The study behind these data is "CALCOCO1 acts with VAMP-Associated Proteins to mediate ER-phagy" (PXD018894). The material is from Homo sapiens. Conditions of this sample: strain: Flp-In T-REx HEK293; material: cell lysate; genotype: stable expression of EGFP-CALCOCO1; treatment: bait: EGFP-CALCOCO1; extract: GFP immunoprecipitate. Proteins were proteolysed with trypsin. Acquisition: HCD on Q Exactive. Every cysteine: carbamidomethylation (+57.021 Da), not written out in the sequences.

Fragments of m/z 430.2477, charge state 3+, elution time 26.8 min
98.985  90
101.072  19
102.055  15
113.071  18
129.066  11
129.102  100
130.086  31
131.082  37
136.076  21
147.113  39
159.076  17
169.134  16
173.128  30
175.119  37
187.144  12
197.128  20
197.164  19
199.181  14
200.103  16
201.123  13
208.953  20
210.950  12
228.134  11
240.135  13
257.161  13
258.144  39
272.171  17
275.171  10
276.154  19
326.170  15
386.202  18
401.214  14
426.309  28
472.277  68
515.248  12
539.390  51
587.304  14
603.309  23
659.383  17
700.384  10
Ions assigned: imm. Q 101.072; imm. E 102.055; y1-H2O 129.102; y1-NH3 130.086; y1 147.113; b3-H2O^2 169.134; y2-H2O 257.161; y2-NH3 258.144; y2 275.171; y3-H2O 386.202; b4 426.309; y4-NH3 515.248; b5 539.390; y5 603.309
Proposed peptide: KLLALM[+15.9949]AQEQK, probability 0.99
Modified residues: oxidation on M6; Monoisotopic mass: 1287.7221 Da; Error: -0.6 ppm; Matched intensity: 42%; Taxon: Homo sapiens; Neutral mass: 1287.721 Da